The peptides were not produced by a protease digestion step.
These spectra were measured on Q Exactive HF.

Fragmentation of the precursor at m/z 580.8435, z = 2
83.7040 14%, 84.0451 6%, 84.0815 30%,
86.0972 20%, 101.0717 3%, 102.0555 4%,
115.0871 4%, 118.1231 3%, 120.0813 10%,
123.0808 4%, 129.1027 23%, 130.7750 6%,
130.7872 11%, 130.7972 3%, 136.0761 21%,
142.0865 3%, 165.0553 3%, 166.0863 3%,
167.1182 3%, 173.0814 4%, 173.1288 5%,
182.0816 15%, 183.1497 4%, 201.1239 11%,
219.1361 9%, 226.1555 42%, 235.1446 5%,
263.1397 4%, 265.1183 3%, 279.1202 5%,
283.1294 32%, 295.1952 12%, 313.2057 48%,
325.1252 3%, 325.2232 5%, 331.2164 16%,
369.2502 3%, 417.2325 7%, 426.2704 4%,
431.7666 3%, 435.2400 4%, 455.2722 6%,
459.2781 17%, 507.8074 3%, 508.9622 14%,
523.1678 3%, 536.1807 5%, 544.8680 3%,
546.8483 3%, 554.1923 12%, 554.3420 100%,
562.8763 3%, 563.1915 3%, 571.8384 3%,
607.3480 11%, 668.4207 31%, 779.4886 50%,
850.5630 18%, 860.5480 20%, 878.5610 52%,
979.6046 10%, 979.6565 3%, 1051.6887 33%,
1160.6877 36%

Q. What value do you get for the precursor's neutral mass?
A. 1159.672 Da = 2 × (m/z − 1.00728).

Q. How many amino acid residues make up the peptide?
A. Residue count: 10.

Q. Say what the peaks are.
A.
m/z 554.3420: b5
m/z 878.5610: b8
m/z 779.4886: b7
m/z 1160.6877: prec
m/z 283.1294: y2
m/z 84.0815: immonium K-NH3
m/z 136.0761: immonium Y
m/z 860.5480: b8-H2O
m/z 86.0972: immonium L/I
m/z 850.5630: a8
m/z 182.0816: y1
m/z 607.3480: y5
m/z 979.6046: b9
m/z 455.2722: b4
m/z 84.0451: immonium Q-NH3
m/z 325.2232: int VPK
m/z 426.2704: int PKVT
m/z 265.1183: y2-H2O
m/z 571.8384: prec-H2O 2+
m/z 101.0717: immonium Q

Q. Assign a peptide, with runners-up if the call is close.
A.
  RIQGVPKVTY: secure

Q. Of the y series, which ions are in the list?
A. y1, y2 and y5.